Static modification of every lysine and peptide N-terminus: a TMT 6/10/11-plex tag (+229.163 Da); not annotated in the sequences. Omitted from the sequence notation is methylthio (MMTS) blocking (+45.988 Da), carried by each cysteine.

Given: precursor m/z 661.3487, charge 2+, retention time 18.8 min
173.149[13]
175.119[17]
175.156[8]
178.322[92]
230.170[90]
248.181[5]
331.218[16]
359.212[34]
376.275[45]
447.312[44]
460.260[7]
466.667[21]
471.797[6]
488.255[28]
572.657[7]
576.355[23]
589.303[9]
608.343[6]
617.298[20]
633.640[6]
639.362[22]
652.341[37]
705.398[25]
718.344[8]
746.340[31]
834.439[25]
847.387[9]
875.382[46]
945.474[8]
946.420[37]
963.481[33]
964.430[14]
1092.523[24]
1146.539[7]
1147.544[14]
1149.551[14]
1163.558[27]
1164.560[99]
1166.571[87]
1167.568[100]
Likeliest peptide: EEEEAEK
Probability: 75%
Could also be: EEEEEAK - 25%
These differ by one swap of neighbours.
Peak labels (best match): 376.275 (y1) | 576.355 (y3) | 705.398 (y4) | 834.439 (y5) | 963.481 (y6) | 359.212 (b1) | 488.255 (b2) | 617.298 (b3) | 746.340 (b4) | 946.420 (b6) | 945.474 (y6-H2O) | 331.218 (a1) | 460.260 (a2) | 589.303 (a3) | 718.344 (a4) | 652.341 (precursor-H2O++) | 230.170 (tag ion)

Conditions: The material is from Mus musculus. Recorded for this sample: strain: C57BL/6J; material: quadriceps muscle; extract: TiO2 phosphopeptide enrichment (acetyl-lysine flow-through); sex: male; mixed groups: young, aged, aged + Corylin, pooled reference. The enzyme used for digestion was trypsin. Acquisition instrument: Orbitrap Fusion Lumos.